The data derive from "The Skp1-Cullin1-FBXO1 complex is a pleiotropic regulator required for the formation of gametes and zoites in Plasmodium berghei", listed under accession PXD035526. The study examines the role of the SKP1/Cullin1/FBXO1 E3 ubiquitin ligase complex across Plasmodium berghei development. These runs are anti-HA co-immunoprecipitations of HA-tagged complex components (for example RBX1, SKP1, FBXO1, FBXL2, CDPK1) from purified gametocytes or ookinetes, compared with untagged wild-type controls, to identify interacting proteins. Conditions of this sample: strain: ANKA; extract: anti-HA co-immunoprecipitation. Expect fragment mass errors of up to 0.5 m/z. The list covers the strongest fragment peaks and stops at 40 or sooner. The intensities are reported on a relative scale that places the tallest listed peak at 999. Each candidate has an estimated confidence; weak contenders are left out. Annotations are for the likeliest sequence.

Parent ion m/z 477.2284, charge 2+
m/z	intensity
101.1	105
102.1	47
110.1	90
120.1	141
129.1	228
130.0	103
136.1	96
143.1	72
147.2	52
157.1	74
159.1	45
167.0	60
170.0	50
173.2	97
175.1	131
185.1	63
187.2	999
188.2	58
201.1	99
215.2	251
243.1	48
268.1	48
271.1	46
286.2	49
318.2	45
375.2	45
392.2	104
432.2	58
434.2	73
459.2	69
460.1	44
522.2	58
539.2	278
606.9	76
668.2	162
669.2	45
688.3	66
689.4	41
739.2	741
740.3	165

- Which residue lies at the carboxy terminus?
  Arginine (R)

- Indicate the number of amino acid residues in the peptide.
  Residue count: 8.

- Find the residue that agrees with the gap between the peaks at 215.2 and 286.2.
  Subtraction gives 71.0, which matches the residue mass of alanine (A) (71.0).

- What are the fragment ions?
  Imm-F at 120.1; y1-18 at 157.1; y1 at 175.1; a2 at 187.2; b2 at 215.2; b3-18 at 268.1; b3 at 286.2; y2-17 at 318.2; y3-17 at 375.2; y3 at 392.2; y4-17 at 522.2; y4 at 539.2; y5 at 668.2; y5 isotope at 669.2; y6 at 739.2; y6 isotope at 740.3

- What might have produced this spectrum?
  TLAEFGC[Carbamidomethyl]R (99%)

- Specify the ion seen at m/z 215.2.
  The peak at m/z 215.2 is assigned to b2, which represents the first 2 residues (TL), charge 1+.

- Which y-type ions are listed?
  y1, y3, y4, y5 and y6.

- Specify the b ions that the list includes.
  b2 and b3.

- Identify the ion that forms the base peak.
  For m/z 187.2, the assignment is a2: the first 2 residues (TL), charge 1+, minus CO.